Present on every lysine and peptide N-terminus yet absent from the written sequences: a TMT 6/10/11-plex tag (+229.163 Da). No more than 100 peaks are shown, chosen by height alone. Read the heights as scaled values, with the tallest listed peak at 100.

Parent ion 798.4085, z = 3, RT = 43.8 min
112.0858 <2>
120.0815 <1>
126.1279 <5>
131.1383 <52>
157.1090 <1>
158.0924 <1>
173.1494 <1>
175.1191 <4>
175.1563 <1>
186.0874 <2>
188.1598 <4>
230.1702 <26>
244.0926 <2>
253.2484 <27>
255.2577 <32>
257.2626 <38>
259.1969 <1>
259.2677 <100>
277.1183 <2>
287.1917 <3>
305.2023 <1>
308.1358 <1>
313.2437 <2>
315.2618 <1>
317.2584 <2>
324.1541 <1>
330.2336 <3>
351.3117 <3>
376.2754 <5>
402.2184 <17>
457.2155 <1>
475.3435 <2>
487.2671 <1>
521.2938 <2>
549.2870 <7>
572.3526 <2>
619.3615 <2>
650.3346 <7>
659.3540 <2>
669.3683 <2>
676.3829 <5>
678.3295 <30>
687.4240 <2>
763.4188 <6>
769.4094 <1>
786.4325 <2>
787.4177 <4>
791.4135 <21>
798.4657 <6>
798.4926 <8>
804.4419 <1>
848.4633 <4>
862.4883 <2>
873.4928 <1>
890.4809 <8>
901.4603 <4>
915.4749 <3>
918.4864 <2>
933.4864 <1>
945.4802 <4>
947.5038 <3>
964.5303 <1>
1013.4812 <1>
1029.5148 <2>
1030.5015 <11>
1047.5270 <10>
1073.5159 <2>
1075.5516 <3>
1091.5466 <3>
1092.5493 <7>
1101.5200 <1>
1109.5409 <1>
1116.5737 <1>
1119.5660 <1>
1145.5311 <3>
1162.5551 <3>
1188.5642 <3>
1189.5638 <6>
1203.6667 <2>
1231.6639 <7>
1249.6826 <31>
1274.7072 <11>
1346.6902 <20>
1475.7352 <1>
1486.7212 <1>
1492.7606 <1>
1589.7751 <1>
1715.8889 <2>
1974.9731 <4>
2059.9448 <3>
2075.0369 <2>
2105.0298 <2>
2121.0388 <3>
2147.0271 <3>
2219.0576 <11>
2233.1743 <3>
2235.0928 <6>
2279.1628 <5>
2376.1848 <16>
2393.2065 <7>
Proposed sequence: GDFELVGQRN[Deamidated]ENQGKEN - very high, 99%
Precursor neutral mass: 2392.204 Da
Fragment annotation: 112.09 -> R-NH3 immonium, 120.08 -> F immonium, 126.13 -> reporter ion, 131.14 -> reporter ion, 230.17 -> intact tag, 244.09 -> y2-H2O, 259.20 -> a1, 287.19 -> b1, 402.22 -> b2, 457.22 -> int. GQRN[Deamidated], 521.29 -> a3, 549.29 -> b3, 619.36 -> y3, 650.33 -> a4, 659.35 -> y4-NH3, 676.38 -> y4, 678.33 -> b4, 763.42 -> a5, 786.43 -> y5-H2O, 787.42 -> y5-NH3, 791.41 -> b5, 804.44 -> y5, 862.49 -> a6, 890.48 -> b6, 901.46 -> y6-NH3, 918.49 -> y6, 947.50 -> b7, 1029.51 -> y7-H2O, 1030.50 -> y7-NH3, 1047.53 -> y7, 1145.53 -> y8-NH3, 1162.56 -> y8, 1203.67 -> a9, 1231.66 -> b9, 1346.69 -> b10, 1475.74 -> b11, 1486.72 -> y11-NH3, 1589.78 -> b12, 1715.89 -> y13, 1974.97 -> y15-NH3, 2393.21 -> precursor

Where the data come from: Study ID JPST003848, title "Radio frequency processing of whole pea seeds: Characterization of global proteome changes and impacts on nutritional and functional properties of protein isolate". The analysed material came from Lathyrus oleraceus subsp. oleraceus. The sample: material: seed protein isolate. The digestion used trypsin. Measured on Q Exactive.